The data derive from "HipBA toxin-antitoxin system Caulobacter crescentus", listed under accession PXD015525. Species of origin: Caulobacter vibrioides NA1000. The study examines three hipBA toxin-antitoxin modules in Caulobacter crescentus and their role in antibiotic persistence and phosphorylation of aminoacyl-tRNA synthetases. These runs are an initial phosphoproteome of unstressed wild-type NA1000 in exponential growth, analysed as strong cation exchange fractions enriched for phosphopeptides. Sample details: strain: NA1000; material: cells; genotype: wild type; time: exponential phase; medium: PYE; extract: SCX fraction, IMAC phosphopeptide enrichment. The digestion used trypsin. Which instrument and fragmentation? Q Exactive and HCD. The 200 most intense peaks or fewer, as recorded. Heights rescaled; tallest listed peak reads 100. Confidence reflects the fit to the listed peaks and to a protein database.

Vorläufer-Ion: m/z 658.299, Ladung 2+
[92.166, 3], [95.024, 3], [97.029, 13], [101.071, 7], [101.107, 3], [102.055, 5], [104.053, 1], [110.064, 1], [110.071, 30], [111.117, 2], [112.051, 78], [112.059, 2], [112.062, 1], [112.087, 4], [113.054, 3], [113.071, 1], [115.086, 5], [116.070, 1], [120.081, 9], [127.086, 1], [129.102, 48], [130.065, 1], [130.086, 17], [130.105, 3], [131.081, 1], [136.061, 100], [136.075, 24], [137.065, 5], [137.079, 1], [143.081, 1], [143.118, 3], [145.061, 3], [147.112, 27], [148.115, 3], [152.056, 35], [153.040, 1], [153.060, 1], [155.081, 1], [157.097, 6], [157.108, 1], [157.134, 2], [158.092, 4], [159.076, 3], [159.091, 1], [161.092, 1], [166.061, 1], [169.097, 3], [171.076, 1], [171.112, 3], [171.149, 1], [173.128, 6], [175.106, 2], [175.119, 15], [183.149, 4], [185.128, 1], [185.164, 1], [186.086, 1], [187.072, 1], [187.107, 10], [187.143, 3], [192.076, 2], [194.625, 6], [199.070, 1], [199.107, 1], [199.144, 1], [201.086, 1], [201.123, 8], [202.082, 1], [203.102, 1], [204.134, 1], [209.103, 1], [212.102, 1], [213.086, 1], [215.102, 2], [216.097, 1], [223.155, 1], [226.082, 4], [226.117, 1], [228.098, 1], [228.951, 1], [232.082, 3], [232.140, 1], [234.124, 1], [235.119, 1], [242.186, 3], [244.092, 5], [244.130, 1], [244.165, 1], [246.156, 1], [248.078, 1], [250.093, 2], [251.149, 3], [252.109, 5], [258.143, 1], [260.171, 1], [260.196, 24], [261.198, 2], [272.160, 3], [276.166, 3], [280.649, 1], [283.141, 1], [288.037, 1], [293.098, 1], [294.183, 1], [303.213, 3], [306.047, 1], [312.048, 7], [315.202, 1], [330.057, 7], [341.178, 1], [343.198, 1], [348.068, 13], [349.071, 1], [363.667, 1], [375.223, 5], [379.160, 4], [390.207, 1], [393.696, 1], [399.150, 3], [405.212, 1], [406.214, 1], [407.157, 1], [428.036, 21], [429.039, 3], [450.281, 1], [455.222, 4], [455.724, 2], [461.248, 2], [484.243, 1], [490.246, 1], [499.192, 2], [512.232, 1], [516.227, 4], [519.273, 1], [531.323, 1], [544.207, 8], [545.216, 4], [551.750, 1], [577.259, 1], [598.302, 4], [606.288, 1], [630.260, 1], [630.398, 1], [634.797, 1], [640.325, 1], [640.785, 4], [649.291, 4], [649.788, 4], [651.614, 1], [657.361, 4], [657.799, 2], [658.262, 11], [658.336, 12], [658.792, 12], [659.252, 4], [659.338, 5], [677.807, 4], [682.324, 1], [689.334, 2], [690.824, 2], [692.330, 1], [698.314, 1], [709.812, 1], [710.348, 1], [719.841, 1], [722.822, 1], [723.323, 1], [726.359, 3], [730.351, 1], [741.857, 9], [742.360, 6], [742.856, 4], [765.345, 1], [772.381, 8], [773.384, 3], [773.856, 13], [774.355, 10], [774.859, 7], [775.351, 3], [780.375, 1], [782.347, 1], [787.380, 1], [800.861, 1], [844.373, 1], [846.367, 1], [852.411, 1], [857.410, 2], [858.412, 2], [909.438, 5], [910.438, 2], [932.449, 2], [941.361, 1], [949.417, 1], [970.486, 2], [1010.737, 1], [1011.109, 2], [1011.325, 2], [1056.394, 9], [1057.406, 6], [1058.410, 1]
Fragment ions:
y1 147.112
y2 260.196
y3 375.223
y4 490.246
y7 772.381
y8 909.438
y8^2+ 455.222
b2 244.092
b3 407.157
b4 544.207
b8 941.361
b9 1056.394
y1-H2O 129.102
y1-NH3 130.086
y2-H2O 242.186
y6-H2O 640.325
b2-H2O 226.082
a1 102.055
a2 216.097
a3 379.160
prec-H2O^2+ 649.291
int NPA 283.141
int PADD 399.150
int PADDL 512.232
immonium K 101.107
immonium H 110.071
immonium Y 136.075
y1-H2O isotope 130.105
immonium Y isotope 137.079
y1 isotope 148.115
y2 isotope 261.198
y8^2+ isotope 455.724
prec-H2O^2+ isotope 649.788
y7 isotope 773.384
y8 isotope 910.438
b9 isotope 1057.406
b9 2nd isotope 1058.410
Assignment: (fo)-TNYHNPADDLK
Conf.: very likely, 85%
PTMs: formylation on the N-terminus
Chemical formula: C56H82N16O21
Cleavages seen: 7 of 10
Taxon: Caulobacter vibrioides
Order not fixed by the main ion series: T1-N2, N5-A7